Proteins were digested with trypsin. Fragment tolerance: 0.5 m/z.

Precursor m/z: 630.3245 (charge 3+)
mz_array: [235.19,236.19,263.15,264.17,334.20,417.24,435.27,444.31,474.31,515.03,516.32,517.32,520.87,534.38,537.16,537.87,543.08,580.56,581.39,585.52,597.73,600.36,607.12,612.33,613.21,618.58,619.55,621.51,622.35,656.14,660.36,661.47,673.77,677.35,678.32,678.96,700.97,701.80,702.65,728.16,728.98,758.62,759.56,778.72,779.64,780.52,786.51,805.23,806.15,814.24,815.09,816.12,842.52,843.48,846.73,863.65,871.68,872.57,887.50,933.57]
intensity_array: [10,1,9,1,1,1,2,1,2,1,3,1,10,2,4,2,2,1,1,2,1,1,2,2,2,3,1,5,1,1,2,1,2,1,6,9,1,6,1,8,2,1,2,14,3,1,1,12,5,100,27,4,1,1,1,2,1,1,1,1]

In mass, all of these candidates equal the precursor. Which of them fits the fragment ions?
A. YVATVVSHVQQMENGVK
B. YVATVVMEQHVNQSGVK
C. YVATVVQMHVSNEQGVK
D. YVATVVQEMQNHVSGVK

Answer: A

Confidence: 99%
Identified fragments:
235.19  a2
263.15  b2
516.32  b5-H2O
517.32  b5-H2O M+1
585.52  y10^2
678.32  y12^2
778.72  y14^2
805.23  y7 or y15-H2O^2
814.24  y15^2